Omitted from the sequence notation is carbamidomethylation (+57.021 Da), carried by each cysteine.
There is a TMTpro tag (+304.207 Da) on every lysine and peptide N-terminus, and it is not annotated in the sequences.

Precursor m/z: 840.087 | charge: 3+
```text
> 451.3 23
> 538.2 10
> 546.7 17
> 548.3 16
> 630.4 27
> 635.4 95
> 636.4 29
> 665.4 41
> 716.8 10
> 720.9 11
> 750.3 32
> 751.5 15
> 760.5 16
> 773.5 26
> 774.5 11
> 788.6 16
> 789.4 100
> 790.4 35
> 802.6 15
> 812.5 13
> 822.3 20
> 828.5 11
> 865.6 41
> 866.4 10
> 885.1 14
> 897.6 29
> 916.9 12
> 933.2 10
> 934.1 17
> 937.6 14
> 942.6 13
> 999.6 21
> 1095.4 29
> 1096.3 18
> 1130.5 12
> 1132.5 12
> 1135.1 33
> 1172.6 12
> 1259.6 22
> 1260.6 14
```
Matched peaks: 451.3 (y1 +K) | 538.2 (y2 +S) | 635.4 (y3 +P) | 750.3 (y4 +D) | 897.6 (y5 +F) | 1172.6 (y7 +N(deam)C) | 760.5 (y10^2 +MES) | 865.6 (y12^2 +PI) | 789.4 (b5) | 999.6 (b7 +PI) | 1130.5 (b8 +M) | 885.1 (b13^2) | 942.6 (b14^2 +D) | 802.6 (b12-H2O^2) | 630.4 (y8^2 or b9^2) | 1259.6 (y8 or b9) | 636.4 (y3 iso1) | 751.5 (y4 iso1) | 790.4 (b5 iso1)
Top hit: EANGLPIMESN(deam)CFDPSK - 98%
PTMs: deamidation on N11
Chemical formula: C96[13C]14H174N22[15N]4O36S2
Theoretical neutral mass: 2517.2377 Da
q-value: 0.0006
Protein match: NADH dehydrogenase [ubiquinone] 1 beta subcomplex subunit 11, mitochondrial (NDUFB11, Q9NX14)
Protein positions: 130-146
Taxon: Homo sapiens
Observed mass: 2517.239 Da

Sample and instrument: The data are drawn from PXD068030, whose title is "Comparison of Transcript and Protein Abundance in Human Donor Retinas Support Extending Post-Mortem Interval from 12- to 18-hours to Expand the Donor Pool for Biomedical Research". The material is from Homo sapiens. Experimental condition: material: retina (macular punch inferior to fovea); mixed in multiplex: post-mortem interval 12 h and 18 h, 7 donors; fraction: high pH fraction 22% acetonitrile. Enzymatic digestion was performed using trypsin. Acquired on Orbitrap Eclipse with CID. Expect fragment mass errors of up to 0.5 m/z.